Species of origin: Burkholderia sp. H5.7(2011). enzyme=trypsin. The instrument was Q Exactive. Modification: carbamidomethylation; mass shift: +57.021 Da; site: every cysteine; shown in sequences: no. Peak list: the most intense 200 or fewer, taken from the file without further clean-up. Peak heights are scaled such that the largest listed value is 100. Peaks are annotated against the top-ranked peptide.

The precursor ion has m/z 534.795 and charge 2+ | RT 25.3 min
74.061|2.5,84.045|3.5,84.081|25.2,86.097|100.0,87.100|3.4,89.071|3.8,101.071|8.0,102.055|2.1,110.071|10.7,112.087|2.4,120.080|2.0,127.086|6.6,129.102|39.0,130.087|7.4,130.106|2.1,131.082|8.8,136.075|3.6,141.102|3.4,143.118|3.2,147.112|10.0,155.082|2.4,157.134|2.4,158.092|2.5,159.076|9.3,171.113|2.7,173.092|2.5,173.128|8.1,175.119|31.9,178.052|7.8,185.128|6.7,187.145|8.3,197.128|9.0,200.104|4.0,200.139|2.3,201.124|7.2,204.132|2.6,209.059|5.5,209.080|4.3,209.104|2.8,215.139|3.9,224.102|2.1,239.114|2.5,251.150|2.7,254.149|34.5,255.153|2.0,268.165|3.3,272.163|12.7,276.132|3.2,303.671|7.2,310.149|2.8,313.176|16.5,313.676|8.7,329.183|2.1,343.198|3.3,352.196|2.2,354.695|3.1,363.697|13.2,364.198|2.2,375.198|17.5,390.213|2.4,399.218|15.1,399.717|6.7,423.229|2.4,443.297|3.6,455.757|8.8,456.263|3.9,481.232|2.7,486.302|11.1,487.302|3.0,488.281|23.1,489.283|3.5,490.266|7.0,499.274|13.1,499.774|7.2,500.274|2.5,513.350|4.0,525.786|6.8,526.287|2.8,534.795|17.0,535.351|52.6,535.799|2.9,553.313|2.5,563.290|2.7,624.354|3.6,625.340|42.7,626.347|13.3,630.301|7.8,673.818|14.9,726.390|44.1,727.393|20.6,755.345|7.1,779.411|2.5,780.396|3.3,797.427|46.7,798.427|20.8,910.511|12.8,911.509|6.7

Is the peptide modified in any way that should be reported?
No modifications to list.

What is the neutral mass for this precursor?
1067.575 Da. Working: subtract the proton mass 1.00728 from the m/z, then multiply by 2.

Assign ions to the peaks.
175.119 -> y1 +R | 375.198 -> y3 +AE | 488.281 -> y4 +I | 625.340 -> y5 +H | 313.176 -> y5++ | 726.390 -> y6 +T | 363.697 -> y6++ | 797.427 -> y7 +A | 399.218 -> y7++ | 910.511 -> y8 +L | 455.757 -> y8++ | 499.274 -> y9++ +S | 159.076 -> b2 +AS | 272.163 -> b3 +L | 343.198 -> b4 +A | 158.092 -> y1-NH3 | 354.695 -> y6-H2O++ | 779.411 -> y7-H2O | 780.396 -> y7-NH3 | 390.213 -> y7-H2O++ | 490.266 -> y9-H2O++ | 254.149 -> b3-H2O | 563.290 -> b6-H2O | 131.082 -> a2 | 525.786 -> prec-H2O++ | 534.795 -> prec++ | 155.082 -> internal AT-H2O | 157.134 -> internal LA-CO | 173.092 -> internal AT | 173.128 -> internal SL-CO | 185.128 -> internal LA | 201.124 -> internal SL | 239.114 -> internal TH | 251.150 -> internal HI | 310.149 -> internal ATH | 352.196 -> internal THI | 74.061 -> T immonium | 84.045 -> E-H2O immonium | 86.097 -> L/I immonium | 102.055 -> E immonium | 110.071 -> H immonium | 112.087 -> R-NH3 immonium | 87.100 -> L/I immonium isotope | 255.153 -> b3-H2O isotope | 313.676 -> y5++ isotope | 364.198 -> y6++ isotope | 399.717 -> y7++ isotope | 456.263 -> y8++ isotope | 489.283 -> y4 isotope | 499.774 -> y9++ isotope | 500.274 -> y9++ 2nd isotope | 526.287 -> prec-H2O++ isotope | 626.347 -> y5 isotope | 727.393 -> y6 isotope | 798.427 -> y7 isotope | 911.509 -> y8 isotope

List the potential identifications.
ASLATHIAER (99%)